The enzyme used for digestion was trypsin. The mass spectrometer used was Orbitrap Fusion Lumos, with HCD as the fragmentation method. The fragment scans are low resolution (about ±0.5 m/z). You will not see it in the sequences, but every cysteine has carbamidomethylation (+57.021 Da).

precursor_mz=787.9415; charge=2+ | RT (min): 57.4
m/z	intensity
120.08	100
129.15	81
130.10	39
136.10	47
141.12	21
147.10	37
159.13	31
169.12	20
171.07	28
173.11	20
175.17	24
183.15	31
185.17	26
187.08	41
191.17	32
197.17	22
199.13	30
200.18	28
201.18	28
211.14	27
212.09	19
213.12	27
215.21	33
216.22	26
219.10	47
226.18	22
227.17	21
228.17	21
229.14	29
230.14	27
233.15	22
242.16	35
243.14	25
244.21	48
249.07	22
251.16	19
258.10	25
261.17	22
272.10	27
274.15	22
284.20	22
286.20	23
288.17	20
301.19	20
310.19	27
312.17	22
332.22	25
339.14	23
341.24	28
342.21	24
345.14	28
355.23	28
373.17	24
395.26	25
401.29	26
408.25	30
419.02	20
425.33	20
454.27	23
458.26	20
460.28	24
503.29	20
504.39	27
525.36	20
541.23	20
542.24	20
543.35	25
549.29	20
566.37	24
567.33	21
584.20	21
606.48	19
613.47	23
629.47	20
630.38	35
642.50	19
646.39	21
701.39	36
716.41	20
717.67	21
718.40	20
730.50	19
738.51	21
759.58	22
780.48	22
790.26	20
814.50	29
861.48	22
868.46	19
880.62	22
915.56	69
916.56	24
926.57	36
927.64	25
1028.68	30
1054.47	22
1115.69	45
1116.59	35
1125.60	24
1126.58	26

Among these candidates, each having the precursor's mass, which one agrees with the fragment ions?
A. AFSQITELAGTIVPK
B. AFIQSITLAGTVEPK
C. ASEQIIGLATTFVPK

AFIQSITLAGTVEPK, candidate B. b and y ions matched in the spectrum: 5 for A, 13 for B and 5 for C.

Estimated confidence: secure
Peaks accounted for:
147.10: y1
244.21: y2
373.17: y3
630.38: y6
701.39: y7
814.50: y8
915.56: y9
458.26: y9++
1028.68: y10
1115.69: y11
219.10: b2
332.22: b3
460.28: b4
129.15: y1-H2O
226.18: y2-H2O
355.23: y3-H2O
454.27: y4-H2O
201.18: b2-H2O
191.17: a2
120.08: imm(F)
916.56: y9 isotope
1116.59: y11 isotope